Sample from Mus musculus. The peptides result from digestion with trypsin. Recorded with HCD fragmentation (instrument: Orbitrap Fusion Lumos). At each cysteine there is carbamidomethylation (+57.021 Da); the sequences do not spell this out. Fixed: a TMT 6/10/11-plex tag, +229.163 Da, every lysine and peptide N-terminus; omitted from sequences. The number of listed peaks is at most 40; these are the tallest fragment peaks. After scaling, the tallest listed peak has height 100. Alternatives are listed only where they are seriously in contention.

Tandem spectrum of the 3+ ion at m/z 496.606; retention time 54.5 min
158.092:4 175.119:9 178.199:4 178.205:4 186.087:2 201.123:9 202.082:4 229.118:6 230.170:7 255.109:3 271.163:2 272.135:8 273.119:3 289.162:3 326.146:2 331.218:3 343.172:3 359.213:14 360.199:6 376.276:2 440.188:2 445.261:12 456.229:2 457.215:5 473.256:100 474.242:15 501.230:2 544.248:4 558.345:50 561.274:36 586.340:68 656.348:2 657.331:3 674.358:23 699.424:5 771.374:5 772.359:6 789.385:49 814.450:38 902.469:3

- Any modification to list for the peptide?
  None.

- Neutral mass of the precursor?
  Using (m/z − 1.00728) × 3, the mass is 1486.796 Da.

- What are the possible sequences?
  ENIIDLSNANR [confident, 99%]

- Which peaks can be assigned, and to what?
  y(1)-NH3 = 158.092, y(1) = 175.119, NA internal = 186.087, LS internal = 201.123, SN internal = 202.082, ID internal = 229.118, tag ion = 230.170, SNA-H2O internal = 255.109, y(2)-NH3 = 272.135, SNA internal = 273.119, y(2) = 289.162, a(1) = 331.218, y(3)-NH3 = 343.172, b(1) = 359.213, y(3) = 360.199, a(2) = 445.261, b(2)-NH3 = 456.229, y(4)-NH3 = 457.215, b(2) = 473.256, y(4) = 474.242, y(5)-NH3 = 544.248, a(3) = 558.345, y(5) = 561.274, b(3) = 586.340, y(6)-H2O = 656.348, y(6)-NH3 = 657.331, y(6) = 674.358, b(4) = 699.424, y(7)-H2O = 771.374, y(7)-NH3 = 772.359, y(7) = 789.385, b(5) = 814.450, y(8) = 902.469